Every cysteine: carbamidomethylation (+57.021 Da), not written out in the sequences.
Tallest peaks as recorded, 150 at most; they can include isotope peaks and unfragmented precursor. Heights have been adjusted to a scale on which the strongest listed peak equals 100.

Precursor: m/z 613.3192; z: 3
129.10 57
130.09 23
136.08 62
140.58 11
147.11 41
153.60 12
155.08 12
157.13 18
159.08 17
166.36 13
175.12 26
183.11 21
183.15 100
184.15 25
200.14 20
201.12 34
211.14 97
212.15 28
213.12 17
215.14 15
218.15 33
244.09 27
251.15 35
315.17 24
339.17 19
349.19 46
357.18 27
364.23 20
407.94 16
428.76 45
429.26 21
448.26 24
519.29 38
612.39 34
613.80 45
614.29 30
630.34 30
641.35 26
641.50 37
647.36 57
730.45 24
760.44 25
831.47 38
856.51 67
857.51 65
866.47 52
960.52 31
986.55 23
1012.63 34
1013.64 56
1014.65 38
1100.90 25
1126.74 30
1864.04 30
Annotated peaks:
mz,ion
129.10,y1-H2O
130.09,y1-NH3
136.08,imm. Y
147.11,y1
200.14,y2-H2O
201.12,y2-NH3
218.15,y2
244.09,b2
339.17,b3-H2O
349.19,y3
357.18,b3
448.26,y4
519.29,y5
630.34,y6-NH3
647.36,y6
760.44,y7
831.47,y8
960.52,y9
Top candidate: ENLYGTSLEAIQAVMAK (very high)
Explained intensity: 35%
Bonds covered: 11 of 16
Protein: MAGUK p55 subfamily member 3 (Mpp3, O88910)
Location: 459-475
Taxon: Mus musculus
Neutral mass: 1836.936 Da
Stretches of unproven order: E1-N2, Y4-L8

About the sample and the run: Sample from Mus musculus. enzyme=trypsin. Recorded with HCD fragmentation (instrument: Q Exactive).